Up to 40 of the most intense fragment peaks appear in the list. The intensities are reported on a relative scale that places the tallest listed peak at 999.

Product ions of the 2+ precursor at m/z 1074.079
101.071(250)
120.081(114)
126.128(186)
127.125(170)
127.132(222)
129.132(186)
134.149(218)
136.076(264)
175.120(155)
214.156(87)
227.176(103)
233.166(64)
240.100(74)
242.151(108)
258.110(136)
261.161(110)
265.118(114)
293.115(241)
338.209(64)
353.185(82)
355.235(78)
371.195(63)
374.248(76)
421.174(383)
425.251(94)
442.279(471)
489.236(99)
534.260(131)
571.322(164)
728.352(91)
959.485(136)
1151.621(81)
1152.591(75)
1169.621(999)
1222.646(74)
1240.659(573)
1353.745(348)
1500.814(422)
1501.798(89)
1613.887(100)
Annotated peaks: {"immonium Q": 101.071, "immonium F": 120.081, "immonium Y": 136.076, "y1": 175.120, "internal-QL-CO": 214.156, "internal-LL": 227.176, "internal-LF-CO": 233.166, "internal-EQ-H2O": 240.100, "internal-QL": 242.151, "internal-EQ": 258.110, "internal-LF": 261.161, "a2": 265.118, "b2": 293.115, "internal-EQL-H2O": 353.185, "internal-QLL": 355.235, "internal-EQL": 371.195, "internal-LLF": 374.248, "b3": 421.174, "y4-NH3": 425.251, "y4": 442.279, "b4": 534.260, "y5": 571.322, "y9": 959.485, "y11-H2O": 1151.621, "y11-NH3": 1152.591, "y11": 1169.621, "y12-H2O": 1222.646, "y12": 1240.659, "y13": 1353.745, "y14": 1500.814, "y15": 1613.887}
Possible peptides:
#1 YEQLLFLAPLGTTEEPLGR [99%]
Mods: none; Chemical formula: C99H155N23O30; Calculated mass: 2146.1310 Da; Matched intensity: 82%; Bonds covered: 11 of 18; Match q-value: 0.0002; Observed mass: 2146.143 Da; Order taken from the database: Y1-E2, P9-L10, G11-E14, P16-G18

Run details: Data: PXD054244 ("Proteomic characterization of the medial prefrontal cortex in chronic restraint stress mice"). Material from Mus musculus was analysed. Sample conditions: material: medial prefrontal cortex. Protease for the digest: trypsin. Acquisition was done on Orbitrap Fusion Lumos.